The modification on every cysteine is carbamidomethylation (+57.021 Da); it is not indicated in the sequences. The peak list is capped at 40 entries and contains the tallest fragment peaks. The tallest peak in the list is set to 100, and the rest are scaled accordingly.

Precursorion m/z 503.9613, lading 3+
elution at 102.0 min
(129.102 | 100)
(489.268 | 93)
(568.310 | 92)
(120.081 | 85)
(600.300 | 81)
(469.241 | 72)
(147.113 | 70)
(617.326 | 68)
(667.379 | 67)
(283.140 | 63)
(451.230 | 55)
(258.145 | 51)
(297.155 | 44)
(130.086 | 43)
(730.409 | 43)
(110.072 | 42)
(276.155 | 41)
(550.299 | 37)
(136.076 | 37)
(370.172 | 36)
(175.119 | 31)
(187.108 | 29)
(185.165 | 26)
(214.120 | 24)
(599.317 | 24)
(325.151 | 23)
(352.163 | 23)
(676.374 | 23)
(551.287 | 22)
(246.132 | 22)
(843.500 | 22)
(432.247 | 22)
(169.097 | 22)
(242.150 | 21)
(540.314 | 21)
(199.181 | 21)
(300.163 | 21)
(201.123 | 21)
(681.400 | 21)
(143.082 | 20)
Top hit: VPANSVVLLQGGVEK (confidence 99%)
PTMs: none; Calculated mass: 1508.8562 Da; Mass error: +3.9 ppm; Intensity explained: 74%; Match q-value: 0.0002; Source protein: Xaa-Pro dipeptidase (CELE_K12C11.1, O44995); Position in protein: 32-46; Organism: Caenorhabditis elegans; Neutral mass: 1508.862 Da; Order not fixed by the main ion series: V1-S5, G12-V13
Peak labels: {"129.102": "y_1-H2O", "489.268": "y_5", "568.310": "b_6", "600.300": "y_6-NH3", "469.241": "b_5", "147.113": "y_1", "617.326": "y_6", "667.379": "b_7", "283.140": "internal PAN", "451.230": "b_5-H2O", "258.145": "y_2-H2O", "130.086": "y_1-NH3", "730.409": "y_7", "276.155": "y_2", "550.299": "b_6-H2O", "370.172": "internal PANS", "187.108": "internal SV", "214.120": "internal GGV", "599.317": "y_6-H2O", "551.287": "b_6-NH3", "843.500": "y_8", "432.247": "y_4", "169.097": "internal PA", "242.150": "internal LQ", "540.314": "a_6", "300.163": "y_6-H2O²⁺"}

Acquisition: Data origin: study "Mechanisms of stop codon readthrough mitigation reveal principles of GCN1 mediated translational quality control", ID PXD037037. The study covers Caenorhabditis elegans and Homo sapiens. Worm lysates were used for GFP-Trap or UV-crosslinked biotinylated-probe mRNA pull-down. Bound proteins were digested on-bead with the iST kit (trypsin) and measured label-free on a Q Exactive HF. The enzyme used for digestion was trypsin. MS/MS on Q Exactive HF, fragmentation by HCD.